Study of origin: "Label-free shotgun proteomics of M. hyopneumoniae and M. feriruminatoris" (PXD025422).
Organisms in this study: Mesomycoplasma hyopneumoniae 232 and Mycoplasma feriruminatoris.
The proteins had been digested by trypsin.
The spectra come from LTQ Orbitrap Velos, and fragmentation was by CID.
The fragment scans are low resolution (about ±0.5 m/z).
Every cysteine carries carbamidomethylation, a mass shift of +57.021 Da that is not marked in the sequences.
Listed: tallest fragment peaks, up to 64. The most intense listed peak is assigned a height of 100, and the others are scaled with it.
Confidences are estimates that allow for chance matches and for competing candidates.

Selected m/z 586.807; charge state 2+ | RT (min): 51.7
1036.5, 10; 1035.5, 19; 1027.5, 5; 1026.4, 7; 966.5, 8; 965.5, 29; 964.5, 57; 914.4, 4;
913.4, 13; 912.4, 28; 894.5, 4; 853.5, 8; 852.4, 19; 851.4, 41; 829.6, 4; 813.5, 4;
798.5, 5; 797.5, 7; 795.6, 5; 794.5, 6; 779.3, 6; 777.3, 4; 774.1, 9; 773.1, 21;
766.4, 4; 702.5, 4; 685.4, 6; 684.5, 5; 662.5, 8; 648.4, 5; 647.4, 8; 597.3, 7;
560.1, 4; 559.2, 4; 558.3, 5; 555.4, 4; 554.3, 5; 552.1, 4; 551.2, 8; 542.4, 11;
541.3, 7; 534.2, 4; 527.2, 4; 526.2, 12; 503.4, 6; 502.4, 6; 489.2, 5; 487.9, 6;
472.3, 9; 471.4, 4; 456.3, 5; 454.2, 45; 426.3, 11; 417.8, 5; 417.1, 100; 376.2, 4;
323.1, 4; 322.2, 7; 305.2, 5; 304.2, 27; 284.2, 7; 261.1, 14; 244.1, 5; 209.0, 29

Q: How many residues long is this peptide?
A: Length: 11 residues.

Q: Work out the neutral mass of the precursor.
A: Applying (m/z − 1.00728) × 2 yields 1171.599 Da.

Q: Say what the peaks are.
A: 261.1 -> y2, 376.2 -> y3, 489.2 -> y4, 647.4 -> y6, 794.5 -> y7, 851.4 -> y8, 426.3 -> y8 2+, 964.5 -> y9, 1035.5 -> y10, 209.0 -> b2, 322.2 -> b3, 526.2 -> b5, 597.3 -> b6, 684.5 -> b7, 797.5 -> b8, 912.4 -> b9, 1026.4 -> b10, 244.1 -> y2-NH3, 472.3 -> y4-NH3, 558.3 -> y5-H2O, 417.1 -> y8-H2O 2+, 304.2 -> b3-H2O, 779.3 -> b8-H2O, 894.5 -> b9-H2O, 527.2 -> b5 isotope, 852.4 -> y8 isotope, 913.4 -> b9 isotope, 965.5 -> y9 isotope, 1027.5 -> b10 isotope, 1036.5 -> y10 isotope

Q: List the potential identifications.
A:
#1 HALGFASLDNK 99%

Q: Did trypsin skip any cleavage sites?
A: Count: 0.

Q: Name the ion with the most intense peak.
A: m/z 417.1 is y8-H2O 2+: the last 8 residues (GFASLDNK), charge 2+ after loss of water.